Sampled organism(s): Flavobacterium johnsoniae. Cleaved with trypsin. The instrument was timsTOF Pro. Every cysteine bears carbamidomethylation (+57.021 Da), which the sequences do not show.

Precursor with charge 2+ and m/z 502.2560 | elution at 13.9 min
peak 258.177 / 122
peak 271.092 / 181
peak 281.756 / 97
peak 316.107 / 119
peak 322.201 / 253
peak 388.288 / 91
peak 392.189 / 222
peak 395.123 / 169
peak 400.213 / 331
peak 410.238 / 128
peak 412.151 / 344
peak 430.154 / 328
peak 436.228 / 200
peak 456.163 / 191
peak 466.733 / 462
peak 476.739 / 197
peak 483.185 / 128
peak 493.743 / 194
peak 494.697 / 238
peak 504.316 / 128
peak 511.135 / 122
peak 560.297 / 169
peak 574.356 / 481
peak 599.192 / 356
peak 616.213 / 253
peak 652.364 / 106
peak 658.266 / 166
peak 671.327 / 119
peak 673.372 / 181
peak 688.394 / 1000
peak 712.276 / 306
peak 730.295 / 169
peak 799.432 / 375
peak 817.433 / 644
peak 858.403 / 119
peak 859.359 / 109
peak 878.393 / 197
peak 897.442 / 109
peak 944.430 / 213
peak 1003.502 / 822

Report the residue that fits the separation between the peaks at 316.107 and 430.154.
A difference of 114.047 is observed; it matches asparagine (N), residue mass 114.043.

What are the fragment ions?
y3 388.29, y5 574.36, y6 688.39, y7 817.43, y8(2+) 466.73, b3 316.11, b4 430.15, b6 616.21, y2-17 258.18, y7-18 799.43, y7-18(2+) 400.21, b5-18 483.19, b6-17 599.19, b7-17 712.28, parent-17(2+) 493.74, parent 1003.50

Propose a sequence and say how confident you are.
ADENADLKK [very high]

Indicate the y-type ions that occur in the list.
y3, y5, y6, y7 and y8.

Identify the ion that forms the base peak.
The m/z 688.394 peak is y6, meaning the last 6 residues (NADLKK), charge 1+.